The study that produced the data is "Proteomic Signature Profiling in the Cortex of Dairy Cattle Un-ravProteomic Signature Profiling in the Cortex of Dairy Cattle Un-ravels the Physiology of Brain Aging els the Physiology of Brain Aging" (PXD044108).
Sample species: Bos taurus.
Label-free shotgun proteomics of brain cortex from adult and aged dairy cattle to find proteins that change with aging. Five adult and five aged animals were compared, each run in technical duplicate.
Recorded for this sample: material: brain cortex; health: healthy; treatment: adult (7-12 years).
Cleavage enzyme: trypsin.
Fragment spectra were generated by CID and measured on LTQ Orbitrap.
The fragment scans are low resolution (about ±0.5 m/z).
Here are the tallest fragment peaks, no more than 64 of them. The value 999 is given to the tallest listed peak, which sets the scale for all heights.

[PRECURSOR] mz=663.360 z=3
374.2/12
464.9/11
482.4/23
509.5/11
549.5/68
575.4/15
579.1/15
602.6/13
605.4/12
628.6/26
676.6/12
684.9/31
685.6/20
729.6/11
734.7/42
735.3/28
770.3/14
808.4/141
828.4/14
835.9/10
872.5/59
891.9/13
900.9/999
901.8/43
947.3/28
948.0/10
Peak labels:
900.9,y16^2
808.4,y13^2
734.7,y12^2
684.9,y11^2
628.6,y10^2
Proposed peptide: GMGGAFVLVLYDEIKKFT
Match confidence: fairly high, 90%
Alternative assignments: none close
Calculated monoisotopic mass: 1987.0489 Da
Explained intensity: 74%
Backbone bonds with an ion: 5 of 17
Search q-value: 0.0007
Observed mass: 1987.058 Da
Residues whose order the peaks leave open: G1-M2, G3-A5, V9-T18